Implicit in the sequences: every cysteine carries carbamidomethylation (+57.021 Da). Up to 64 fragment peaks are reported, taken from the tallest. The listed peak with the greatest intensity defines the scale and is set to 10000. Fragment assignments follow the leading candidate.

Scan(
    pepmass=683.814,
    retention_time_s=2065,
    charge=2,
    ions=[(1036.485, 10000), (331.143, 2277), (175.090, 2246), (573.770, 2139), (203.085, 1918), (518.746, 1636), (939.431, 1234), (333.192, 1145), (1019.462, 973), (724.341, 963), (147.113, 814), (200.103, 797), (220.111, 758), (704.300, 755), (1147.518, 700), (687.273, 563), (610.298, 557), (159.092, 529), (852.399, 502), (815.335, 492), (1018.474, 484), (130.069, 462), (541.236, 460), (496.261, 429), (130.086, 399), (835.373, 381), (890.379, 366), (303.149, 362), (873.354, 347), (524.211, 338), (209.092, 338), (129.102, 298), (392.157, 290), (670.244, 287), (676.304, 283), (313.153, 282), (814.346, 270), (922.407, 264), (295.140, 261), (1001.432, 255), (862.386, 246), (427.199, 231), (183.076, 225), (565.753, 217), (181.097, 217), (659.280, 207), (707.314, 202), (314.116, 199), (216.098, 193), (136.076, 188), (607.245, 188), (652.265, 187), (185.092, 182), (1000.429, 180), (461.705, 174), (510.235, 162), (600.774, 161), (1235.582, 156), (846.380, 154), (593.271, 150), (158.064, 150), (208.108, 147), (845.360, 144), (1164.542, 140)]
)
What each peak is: 147.11 (y1 +K); 333.19 (y2 +W); 496.26 (y3 +Y); 610.30 (y4 +N); 724.34 (y5 +N); 852.40 (y6 +Q); 939.43 (y7 +S); 1036.49 (y8 +P); 518.75 (y8(2+)); 1164.54 (y9 +Q); 1235.58 (y10 +A); 203.09 (b2 +MA); 331.14 (b3 +Q); 129.10 (y1-18); 130.09 (y1-17); 593.27 (y4-17); 707.31 (y5-17); 835.37 (y6-17); 922.41 (y7-17); 461.71 (y7-17(2+)); 1018.47 (y8-18); 1019.46 (y8-17); 510.24 (y8-17(2+)); 1147.52 (y9-17); 573.77 (y9-18(2+)); 314.12 (b3-17); 175.09 (a2); 303.15 (a3); 185.09 (internal-PS); 200.10 (internal-AQ); 216.10 (internal-SQ); 295.14 (internal-QPS-18); 313.15 (internal-QPS); 392.16 (internal-NNY); 541.24 (internal-PSQNN); 704.30 (internal-PSQNNY); 136.08 (imm Y); 159.09 (imm W)
Suggested sequence: MAQPSQNNYWK
Probability: 0.99
Modified residues: none; Elemental formula: C60H87N17O18S; Monoisotopic mass: 1365.6136 Da; Matched intensity: 82%; Protein: Stromal cell-derived factor 2 (SDF2, Q99470); Location: 179-189

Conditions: The sample derives from Homo sapiens. Precursor fragmentation: HCD.